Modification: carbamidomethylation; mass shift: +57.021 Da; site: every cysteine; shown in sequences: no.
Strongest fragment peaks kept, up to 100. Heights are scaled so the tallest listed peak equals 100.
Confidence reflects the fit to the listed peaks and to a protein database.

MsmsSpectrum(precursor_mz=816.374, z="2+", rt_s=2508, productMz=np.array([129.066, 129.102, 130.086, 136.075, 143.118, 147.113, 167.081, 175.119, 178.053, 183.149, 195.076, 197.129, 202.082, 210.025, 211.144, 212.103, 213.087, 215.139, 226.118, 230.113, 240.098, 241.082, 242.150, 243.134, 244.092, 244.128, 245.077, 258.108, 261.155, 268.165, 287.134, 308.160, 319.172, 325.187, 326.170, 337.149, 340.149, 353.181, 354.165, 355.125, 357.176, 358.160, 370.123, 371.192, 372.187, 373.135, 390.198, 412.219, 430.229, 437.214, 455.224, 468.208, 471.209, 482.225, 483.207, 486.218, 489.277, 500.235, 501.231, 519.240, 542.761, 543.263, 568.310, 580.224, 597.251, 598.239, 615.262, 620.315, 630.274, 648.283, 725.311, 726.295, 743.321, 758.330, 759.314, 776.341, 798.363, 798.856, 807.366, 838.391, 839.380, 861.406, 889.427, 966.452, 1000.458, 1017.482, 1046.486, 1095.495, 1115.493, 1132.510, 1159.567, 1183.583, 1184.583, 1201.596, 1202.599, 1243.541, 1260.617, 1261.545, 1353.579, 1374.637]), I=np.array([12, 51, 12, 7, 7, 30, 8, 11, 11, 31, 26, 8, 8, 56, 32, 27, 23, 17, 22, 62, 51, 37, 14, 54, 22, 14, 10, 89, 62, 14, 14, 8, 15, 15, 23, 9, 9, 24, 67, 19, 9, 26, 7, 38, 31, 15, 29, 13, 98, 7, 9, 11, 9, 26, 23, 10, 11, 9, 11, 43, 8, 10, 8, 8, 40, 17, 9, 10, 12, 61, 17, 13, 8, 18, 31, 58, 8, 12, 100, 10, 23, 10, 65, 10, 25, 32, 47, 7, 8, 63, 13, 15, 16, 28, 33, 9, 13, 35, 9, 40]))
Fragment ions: 147.113 [y1 +K]; 261.155 [y2 +N]; 390.198 [y3 +E]; 519.240 [y4 +E]; 648.283 [y5 +E]; 776.341 [y6 +Q]; 889.427 [y7 +L]; 1017.482 [y8 +Q]; 1132.510 [y9 +D]; 1261.545 [y10 +E]; 1374.637 [y11 +L]; 258.108 [b2 +QE]; 371.192 [b3 +L]; 500.235 [b4 +E]; 615.262 [b5 +D]; 743.321 [b6 +Q]; 129.102 [y1-H2O]; 130.086 [y1-NH3]; 244.128 [y2-NH3]; 372.187 [y3-H2O]; 501.231 [y4-H2O]; 630.274 [y5-H2O]; 758.330 [y6-H2O]; 759.314 [y6-NH3]; 1000.458 [y8-NH3]; 1115.493 [y9-NH3]; 1243.541 [y10-H2O]; 240.098 [b2-H2O]; 241.082 [b2-NH3]; 353.181 [b3-H2O]; 354.165 [b3-NH3]; 482.225 [b4-H2O]; 483.207 [b4-NH3]; 597.251 [b5-H2O]; 598.239 [b5-NH3]; 725.311 [b6-H2O]; 726.295 [b6-NH3]; 838.391 [b7-H2O]; 839.380 [b7-NH3]; 966.452 [b8-H2O]; 1095.495 [b9-H2O]; 1353.579 [b11-H2O]; 230.113 [a2]; 807.366 [parent-H2O 2+]; 215.139 [int EL-CO]; 242.150 [int QL]; 243.134 [int EL]; 244.092 [int DQ]; 245.077 [int ED]; 340.149 [int LED-H2O]; 355.125 [int EDQ-H2O]; 357.176 [int DQL]; 358.160 [int LED]; 373.135 [int EDQ]; 486.218 [int LEDQ]
Peptide matches:
1) QELEDQLQEEENK | 99%
Monoisotopic mass: 1630.7322 Da; Share of listed intensity explained: 68%; Bond coverage: 11 of 12; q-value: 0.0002; Source protein: Myosin heavy chain (PLOB_00043464, A0ABN8PK59); Location: 992-1004; Neutral mass: 1630.733 Da
Probably mixed in: GGGSLTLGQEQDAVGSR/2 at m/z 816.41, with 175.119 [y1]; 319.172 [y3]; 489.277 [y5]; 861.406 [y8]; 1046.486 [y10]; 1159.567 [y11]; 1260.617 [y12]

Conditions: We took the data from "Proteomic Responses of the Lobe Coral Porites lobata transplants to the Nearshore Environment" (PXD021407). Source species: Porites lobata. Recorded for this sample: material: coral fragment; extract: host S9 post-mitochondrial protein fraction, tryptic digest. The digesting enzyme was trypsin. MS instrument: Q Exactive | fragmentation: HCD.